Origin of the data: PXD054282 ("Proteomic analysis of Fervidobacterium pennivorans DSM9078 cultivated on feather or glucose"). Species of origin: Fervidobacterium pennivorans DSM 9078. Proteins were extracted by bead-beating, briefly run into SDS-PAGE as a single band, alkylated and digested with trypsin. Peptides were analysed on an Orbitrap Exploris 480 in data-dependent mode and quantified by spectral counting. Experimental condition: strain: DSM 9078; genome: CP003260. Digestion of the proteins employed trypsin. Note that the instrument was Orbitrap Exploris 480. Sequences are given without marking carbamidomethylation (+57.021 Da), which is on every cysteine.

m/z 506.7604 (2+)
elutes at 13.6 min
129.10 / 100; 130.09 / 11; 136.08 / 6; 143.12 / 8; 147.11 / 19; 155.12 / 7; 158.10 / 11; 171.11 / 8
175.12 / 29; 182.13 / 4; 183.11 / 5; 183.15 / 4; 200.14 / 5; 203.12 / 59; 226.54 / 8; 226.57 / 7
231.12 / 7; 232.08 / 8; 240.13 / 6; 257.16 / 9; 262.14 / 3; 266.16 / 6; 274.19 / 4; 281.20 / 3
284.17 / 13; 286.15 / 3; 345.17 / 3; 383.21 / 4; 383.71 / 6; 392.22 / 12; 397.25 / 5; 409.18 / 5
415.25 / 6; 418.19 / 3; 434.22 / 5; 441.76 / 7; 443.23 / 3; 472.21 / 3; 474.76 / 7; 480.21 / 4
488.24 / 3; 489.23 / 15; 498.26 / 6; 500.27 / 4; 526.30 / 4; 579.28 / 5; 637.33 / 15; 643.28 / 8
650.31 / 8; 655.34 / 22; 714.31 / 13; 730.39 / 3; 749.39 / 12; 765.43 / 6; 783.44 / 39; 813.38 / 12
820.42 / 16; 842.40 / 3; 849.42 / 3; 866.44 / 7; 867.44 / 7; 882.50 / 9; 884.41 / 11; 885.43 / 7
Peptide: KAVAYAM[+15.9949]DK
Confidence: firm
Other contenders: none in contention
Mods: oxidation on M7
Formula: C44H73N11O14S
Error: +0.3 ppm
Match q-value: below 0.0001
Protein: ABC-type dipeptide transport system, periplasmic component (Ferpe_1837, H9UEE5)
Taxon: Fervidobacterium pennivorans
Measured neutral mass: 1011.506 Da
Fragment annotation:
m/z 129.10: y1-H2O
m/z 130.09: y1-NH3
m/z 136.08: immonium Y
m/z 147.11: y1
m/z 182.13: b2-H2O
m/z 183.11: b2-NH3
m/z 200.14: b2
m/z 262.14: y2
m/z 281.20: b3-H2O
m/z 345.17: y3-CH4SO
m/z 409.18: y3
m/z 474.76: prec-CH4SO^2
m/z 480.21: y4
m/z 579.28: y5-CH4SO
m/z 643.28: y5
m/z 650.31: y6-CH4SO
m/z 714.31: y6
m/z 749.39: y7-CH4SO
m/z 813.38: y7
m/z 820.42: y8-CH4SO
m/z 884.41: y8
Probably co-isolated: MVKEELHK (2+), giving b2 231.12, y2 284.17, y3 397.25, y4 526.30, y5 655.34, y6 783.44, b7 867.44, y7 882.50